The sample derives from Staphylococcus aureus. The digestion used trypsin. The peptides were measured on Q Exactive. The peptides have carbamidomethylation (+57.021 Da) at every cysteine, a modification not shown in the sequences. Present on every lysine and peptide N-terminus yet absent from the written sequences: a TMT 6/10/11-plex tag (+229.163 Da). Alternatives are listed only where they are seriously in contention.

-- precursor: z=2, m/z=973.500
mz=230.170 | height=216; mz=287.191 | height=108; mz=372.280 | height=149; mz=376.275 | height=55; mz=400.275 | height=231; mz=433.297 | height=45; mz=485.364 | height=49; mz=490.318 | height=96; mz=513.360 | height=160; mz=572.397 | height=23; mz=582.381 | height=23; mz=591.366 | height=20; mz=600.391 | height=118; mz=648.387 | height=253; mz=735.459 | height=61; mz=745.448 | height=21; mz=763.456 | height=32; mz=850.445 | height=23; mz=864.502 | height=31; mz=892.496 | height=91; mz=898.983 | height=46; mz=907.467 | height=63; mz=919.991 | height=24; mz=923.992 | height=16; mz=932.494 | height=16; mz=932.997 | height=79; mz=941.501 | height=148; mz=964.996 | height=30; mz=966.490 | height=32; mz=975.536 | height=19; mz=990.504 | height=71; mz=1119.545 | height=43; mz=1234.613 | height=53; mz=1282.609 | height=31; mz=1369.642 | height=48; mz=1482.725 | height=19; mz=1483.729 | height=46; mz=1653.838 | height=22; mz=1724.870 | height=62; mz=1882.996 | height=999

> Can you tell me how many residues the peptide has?
A total of 15 residues.

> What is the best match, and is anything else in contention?
GIISYEM[Oxidation]GSDGTGGK
Conf.: very strong
Competing matches: none

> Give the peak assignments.
y1 +K = 376.275, y2 +G = 433.297, y3 +G = 490.318, y4 +T = 591.366, y5 +G = 648.387, y7 +SD = 850.445, y8 +G = 907.467, b1 +G = 287.191, b2 +I = 400.275, b3 +I = 513.360, b4 +S = 600.391, b5 +Y = 763.456, b6 +E = 892.496, y9-CH4SO = 990.504, y10-CH4SO = 1119.545, y11-CH4SO = 1282.609, y12-CH4SO = 1369.642, y13-CH4SO = 1482.725, b4-H2O = 582.381, b5-H2O = 745.448, b7-CH4SO = 975.536, b10-CH4SO = 1234.613, a2 = 372.280, a3 = 485.364, a4 = 572.397, a5 = 735.459, a6 = 864.502, parent-CH4SO++ = 941.501, whole tag = 230.170

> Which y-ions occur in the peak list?
y1, y2, y3, y4, y5, y7 and y8.

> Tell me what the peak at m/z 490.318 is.
The peak at m/z 490.318 is assigned to y3, which represents the last 3 residues (GGK), charge 1+.

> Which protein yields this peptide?
Beta-ketoacyl-[acyl-carrier-protein] synthase III (fabH, P68795), residues 174 to 188.